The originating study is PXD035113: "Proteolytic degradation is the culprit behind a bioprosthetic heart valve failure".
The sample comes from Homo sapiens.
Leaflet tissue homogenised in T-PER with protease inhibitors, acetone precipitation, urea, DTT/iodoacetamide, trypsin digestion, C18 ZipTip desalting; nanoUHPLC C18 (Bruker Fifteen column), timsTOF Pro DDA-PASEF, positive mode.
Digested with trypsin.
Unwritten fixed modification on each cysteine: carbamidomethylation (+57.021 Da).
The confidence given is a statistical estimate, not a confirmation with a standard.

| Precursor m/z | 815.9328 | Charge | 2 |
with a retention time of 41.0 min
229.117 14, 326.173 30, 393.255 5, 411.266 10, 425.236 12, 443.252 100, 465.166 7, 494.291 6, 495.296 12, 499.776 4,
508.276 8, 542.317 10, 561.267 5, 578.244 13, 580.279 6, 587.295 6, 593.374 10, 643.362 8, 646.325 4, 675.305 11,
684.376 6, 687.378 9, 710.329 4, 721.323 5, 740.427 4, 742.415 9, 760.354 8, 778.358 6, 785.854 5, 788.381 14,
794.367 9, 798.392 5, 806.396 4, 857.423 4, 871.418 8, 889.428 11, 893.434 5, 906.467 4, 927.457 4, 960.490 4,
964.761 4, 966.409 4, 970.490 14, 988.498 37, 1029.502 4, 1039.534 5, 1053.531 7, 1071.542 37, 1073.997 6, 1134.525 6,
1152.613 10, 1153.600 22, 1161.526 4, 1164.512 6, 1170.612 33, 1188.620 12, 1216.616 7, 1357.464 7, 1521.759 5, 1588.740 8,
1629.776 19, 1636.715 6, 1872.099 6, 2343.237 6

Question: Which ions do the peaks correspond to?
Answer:
443.252,y4+
542.317,y5+
643.362,y6+
578.244,b5+
788.381,b7+
889.428,b8+
988.498,b9+
1188.620,b11+
229.117,y2-H2O+
425.236,y4-H2O+
871.418,b8-H2O+
970.490,b9-H2O+
1071.542,b10-H2O+
1170.612,b11-H2O+
326.173,int(DPI)

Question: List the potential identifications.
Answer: LFDSDPITVTVPVEV (confident, 99%)

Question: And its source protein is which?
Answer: Clusterin (CLU, P10909), residues 409 to 423.

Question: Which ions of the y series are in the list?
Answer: y4, y5 and y6.

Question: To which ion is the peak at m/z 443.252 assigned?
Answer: m/z 443.252 corresponds to y4+, i.e. the last 4 residues (PVEV), charge 1+.